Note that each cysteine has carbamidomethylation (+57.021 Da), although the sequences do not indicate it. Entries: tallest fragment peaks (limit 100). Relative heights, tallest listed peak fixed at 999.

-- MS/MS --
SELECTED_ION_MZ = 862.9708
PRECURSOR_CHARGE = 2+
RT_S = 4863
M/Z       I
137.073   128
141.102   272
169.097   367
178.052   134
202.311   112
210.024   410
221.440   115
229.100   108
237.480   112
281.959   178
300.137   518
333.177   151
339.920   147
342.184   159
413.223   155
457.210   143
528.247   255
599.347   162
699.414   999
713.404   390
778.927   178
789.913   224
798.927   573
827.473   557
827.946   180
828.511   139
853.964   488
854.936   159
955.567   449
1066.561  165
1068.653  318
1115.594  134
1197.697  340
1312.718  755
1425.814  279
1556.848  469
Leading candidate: APMIDELQKPLRGEK
Conf.: 0.99
Next best: -
Error: -1.2 ppm
Share of listed intensity explained: 69%
Bond coverage: 9 of 14
Neutral mass: 1723.927 Da
Peak labels: 333.177 -> y3, 699.414 -> y6, 955.567 -> y8, 1068.653 -> y9, 1197.697 -> y10, 599.347 -> y10²⁺, 1312.718 -> y11, 1425.814 -> y12, 713.404 -> y12²⁺, 1556.848 -> y13, 778.927 -> y13²⁺, 169.097 -> b2, 300.137 -> b3, 413.223 -> b4, 528.247 -> b5, 789.913 -> b14²⁺, 141.102 -> a2, 853.964 -> p-H2O²⁺, 229.100 -> internal PM, 342.184 -> internal PMI, 457.210 -> internal PMID

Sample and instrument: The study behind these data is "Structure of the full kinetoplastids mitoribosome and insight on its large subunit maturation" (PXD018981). Species listed for the study: Leishmania tarentolae and Trypanosoma cruzi cruzi. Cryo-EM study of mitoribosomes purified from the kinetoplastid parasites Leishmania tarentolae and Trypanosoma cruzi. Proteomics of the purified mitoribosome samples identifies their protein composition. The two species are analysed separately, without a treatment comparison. The proteins underwent trypsin digestion. The measurements were made on Q Exactive.